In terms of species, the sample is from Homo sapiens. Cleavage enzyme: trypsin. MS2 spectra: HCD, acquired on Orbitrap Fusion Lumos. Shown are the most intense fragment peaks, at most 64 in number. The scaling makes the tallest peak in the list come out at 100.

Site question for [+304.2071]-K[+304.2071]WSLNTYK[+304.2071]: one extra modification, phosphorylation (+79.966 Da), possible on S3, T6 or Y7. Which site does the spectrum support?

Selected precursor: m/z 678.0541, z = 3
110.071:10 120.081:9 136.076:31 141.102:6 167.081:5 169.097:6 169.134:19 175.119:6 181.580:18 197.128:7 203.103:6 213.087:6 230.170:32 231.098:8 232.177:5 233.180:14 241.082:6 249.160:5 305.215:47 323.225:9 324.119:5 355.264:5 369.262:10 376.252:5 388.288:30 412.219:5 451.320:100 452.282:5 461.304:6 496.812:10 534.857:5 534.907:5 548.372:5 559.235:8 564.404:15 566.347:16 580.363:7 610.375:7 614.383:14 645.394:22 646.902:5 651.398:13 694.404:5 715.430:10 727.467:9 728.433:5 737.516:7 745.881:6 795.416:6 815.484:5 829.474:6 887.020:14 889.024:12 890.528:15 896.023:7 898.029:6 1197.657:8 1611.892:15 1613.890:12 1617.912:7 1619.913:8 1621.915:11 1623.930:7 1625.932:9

[+304.2071]-K[+304.2071]WS[+79.9663]LNTYK[+304.2071], modified at S3. Checked against y3 at 715.430 and y4 at 829.474: S3 fits, no fit for T6. Checked against y2 at 614.383, y3 at 715.430 and y4 at 829.474: S3 fits, no fit for Y7.

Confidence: 99%
Peak assignments: 451.320 -> y1; 305.215 -> tag ion; 136.076 -> imm Y; 645.394 -> prec-H3PO4 3+; 614.383 -> y2; 496.812 -> b3-H3PO4 2+; 369.262 -> b1 2+; 715.430 -> y3; 1197.657 -> y7-H3PO4; 737.516 -> b1; 610.375 -> b5-H3PO4 2+; 829.474 -> y4